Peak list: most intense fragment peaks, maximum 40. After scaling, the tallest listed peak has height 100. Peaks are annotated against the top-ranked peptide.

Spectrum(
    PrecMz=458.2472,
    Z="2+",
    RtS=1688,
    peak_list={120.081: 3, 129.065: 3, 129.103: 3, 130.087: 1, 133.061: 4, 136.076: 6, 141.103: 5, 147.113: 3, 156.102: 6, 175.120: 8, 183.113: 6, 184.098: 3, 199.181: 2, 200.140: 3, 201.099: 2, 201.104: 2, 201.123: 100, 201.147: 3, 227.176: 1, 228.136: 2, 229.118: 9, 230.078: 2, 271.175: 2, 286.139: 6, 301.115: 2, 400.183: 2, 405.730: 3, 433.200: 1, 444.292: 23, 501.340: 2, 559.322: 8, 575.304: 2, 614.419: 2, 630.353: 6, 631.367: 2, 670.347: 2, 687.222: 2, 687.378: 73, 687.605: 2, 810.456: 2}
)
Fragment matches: 175.12 y1+ +R, 444.29 y4+ +GVI, 559.32 y5+ +D, 630.35 y6+ +A, 687.38 y7+ +G, 229.12 b2+ +DI, 286.14 b3+ +G, 271.18 y2-NH3+, 670.35 y7-NH3+, 201.12 a2+, 129.07 GA internal, 301.12 GADG internal
Interpretation: DIGADGVIR
Certainty: almost certain, 99%
Next best: none
Calculated monoisotopic mass: 914.4821 Da; Share of listed intensity explained: 77%; Cleavages seen: 5 of 8; Source protein: Cadherin-related family member 2 (CDHR2, Q9BYE9); Protein positions: 290-298; Termini: one end was not made by the enzyme; Stretches of unproven order: D1-I2, G6-I8

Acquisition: The sample was taken from Homo sapiens. Metaproteomics of stool from recurrent Clostridioides difficile infection patients treated with lyophilized fecal microbiota transplant (LFMT) or lyophilized sterile fecal filtrate (LSFF), at baseline and 24 weeks after treatment. The investigational products themselves were also compared, split into soluble and insoluble fractions. The runs here appear to be the investigational product fractions. Products resuspended in water, centrifuged into soluble and insoluble fractions; SDS boiling, bead-beating, FASP trypsin/LysC digestion, C18 cleanup; label-free DDA on Vanquish Neo nanoLC with EASY-Spray C18 column and Orbitrap Exploris 480. Protease used: trypsin. Instrument: Orbitrap Exploris 480; fragmentation: HCD.